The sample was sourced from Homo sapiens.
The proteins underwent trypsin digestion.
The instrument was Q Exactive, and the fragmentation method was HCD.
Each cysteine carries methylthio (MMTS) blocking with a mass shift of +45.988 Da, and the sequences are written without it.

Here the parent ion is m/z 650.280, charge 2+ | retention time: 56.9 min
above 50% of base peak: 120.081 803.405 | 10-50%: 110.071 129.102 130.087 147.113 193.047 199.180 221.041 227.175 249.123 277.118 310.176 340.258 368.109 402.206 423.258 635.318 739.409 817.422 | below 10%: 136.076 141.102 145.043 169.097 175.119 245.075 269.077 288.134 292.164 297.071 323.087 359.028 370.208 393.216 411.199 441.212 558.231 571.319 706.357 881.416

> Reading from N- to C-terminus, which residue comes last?
K (lysine).

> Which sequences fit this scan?
ACFEPANQM(+15.99)VK (prob. 0.99)

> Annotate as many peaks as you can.
120.081 is Imm-F; 129.102 is y1-H2O; 130.087 is y1-NH3; 141.102 is PA-CO internal; 147.113 is y1; 169.097 is PA internal; 193.047 is a2; 221.041 is b2; 249.123 is FE-CO internal; 269.077 is CF-CO internal; 277.118 is FE internal; 297.071 is CF internal; 368.109 is b3; 370.208 is y7-CH4SO(2+); 393.216 is y3; 402.206 is y7(2+); 411.199 is PANQ internal; 558.231 is PANQM(+15.99) internal; 571.319 is y5-CH4SO; 635.318 is y5; 706.357 is y6; 739.409 is y7-CH4SO; 803.405 is y7

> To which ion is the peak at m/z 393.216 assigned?
The peak at m/z 393.216 is assigned to y3, which represents the last 3 residues (MVK), charge 1+.